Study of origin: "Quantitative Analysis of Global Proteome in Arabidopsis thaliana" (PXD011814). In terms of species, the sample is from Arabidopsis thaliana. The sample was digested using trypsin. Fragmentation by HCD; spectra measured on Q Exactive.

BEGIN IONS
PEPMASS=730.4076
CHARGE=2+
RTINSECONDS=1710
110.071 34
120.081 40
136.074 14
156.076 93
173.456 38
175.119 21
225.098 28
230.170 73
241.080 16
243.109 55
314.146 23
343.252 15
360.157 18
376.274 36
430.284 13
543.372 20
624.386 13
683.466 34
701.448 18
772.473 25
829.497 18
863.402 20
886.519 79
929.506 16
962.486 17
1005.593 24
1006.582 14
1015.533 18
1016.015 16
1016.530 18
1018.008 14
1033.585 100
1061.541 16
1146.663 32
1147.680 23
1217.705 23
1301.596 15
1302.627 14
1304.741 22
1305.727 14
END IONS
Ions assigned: 156.076 (y1 +H) | 243.109 (y2 +S) | 314.146 (y3 +A) | 343.252 (b1 +(+229.16)-I) | 430.284 (b2 +S) | 543.372 (b3 +I) | 701.448 (b5 +TG) | 772.473 (b6 +A) | 829.497 (b7 +G) | 886.519 (b8 +G) | 1033.585 (b9 +F) | 1146.663 (b10 +I) | 1217.705 (b11 +A) | 1304.741 (b12 +S) | 225.098 (y2-H2O) | 1005.593 (a9) | 110.071 (imm. H) | 120.081 (imm. F) | 230.170 (intact tag)
Likeliest peptide: (+229.16)-ISITGAGGFIASH 0.99
PTMs: a TMT 6/10/11-plex tag on the N-terminus | Formula: C63[13C]4H107N16[15N]O19 | Precursor mass error: -1.9 ppm | Share of listed intensity explained: 65% | Cleavages seen: 11 of 12 | Precursor neutral mass: 1458.801 Da | Termini: one end was not made by the enzyme | Stretches of unproven order: T4-G5